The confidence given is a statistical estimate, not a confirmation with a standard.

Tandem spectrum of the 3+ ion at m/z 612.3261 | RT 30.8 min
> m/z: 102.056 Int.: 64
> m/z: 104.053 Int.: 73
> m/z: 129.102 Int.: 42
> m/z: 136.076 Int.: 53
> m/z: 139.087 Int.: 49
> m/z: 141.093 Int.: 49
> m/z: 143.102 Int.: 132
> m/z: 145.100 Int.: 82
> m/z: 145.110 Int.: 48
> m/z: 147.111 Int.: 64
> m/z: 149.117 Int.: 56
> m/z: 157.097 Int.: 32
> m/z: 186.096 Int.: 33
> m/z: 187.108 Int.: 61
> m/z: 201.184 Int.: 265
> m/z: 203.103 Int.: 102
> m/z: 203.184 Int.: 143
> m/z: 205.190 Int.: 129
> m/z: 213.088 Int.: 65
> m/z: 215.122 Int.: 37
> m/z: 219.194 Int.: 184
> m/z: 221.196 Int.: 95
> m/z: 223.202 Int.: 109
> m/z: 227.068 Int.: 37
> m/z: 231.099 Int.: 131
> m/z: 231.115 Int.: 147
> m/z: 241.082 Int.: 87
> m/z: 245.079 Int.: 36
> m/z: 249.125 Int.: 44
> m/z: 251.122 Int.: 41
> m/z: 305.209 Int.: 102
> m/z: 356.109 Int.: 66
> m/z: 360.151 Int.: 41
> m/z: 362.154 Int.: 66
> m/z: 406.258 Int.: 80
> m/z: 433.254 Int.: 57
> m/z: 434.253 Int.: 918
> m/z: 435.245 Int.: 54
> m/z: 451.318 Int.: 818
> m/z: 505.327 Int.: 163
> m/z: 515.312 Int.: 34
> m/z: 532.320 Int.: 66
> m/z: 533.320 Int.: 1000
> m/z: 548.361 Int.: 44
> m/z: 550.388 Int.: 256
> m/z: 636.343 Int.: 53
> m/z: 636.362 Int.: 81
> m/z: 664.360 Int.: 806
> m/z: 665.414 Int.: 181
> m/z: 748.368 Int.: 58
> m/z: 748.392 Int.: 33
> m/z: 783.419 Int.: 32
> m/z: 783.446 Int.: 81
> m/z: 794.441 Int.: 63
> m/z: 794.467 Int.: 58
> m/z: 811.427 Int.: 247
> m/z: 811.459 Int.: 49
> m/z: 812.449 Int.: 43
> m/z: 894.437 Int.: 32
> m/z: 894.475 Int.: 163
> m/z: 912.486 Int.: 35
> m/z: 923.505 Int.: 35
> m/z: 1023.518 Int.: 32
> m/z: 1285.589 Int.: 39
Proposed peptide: (itraq8)-EVMFTEEDVK(itraq8) [99%]
Modified residues: an iTRAQ 8-plex tag on the N-terminus and an iTRAQ 8-plex tag on K10; Formula: C67[13C]14H131N17[15N]2O26S; Calculated mass: 1833.9644 Da; Precursor error: -4.3 ppm; Measured neutral mass: 1833.956 Da; Order taken from the database: none
Explained peaks:
451.318	y_1
550.388	y_2
665.414	y_3
794.467	y_4
923.505	y_5
434.253	b_1
533.320	b_2
664.360	b_3
811.427	b_4
912.486	b_5
1285.589	b_8
515.312	b_2-H2O
894.475	b_5-H2O
1023.518	b_6-H2O
406.258	a_1
505.327	a_2
636.362	a_3
203.103	TE-CO internal
213.088	TE-H2O internal
227.068	ED-H2O internal
231.099	TE internal
231.115	VM internal
245.079	ED internal
249.125	FT internal
102.056	Imm-E
104.053	Imm-M

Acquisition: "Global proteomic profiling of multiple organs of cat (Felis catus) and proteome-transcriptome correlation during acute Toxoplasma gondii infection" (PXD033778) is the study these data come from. Organism(s): Felis catus. Recorded for this sample: time: 7 days post-infection. The enzyme used for digestion was trypsin. Acquired on TripleTOF 5600.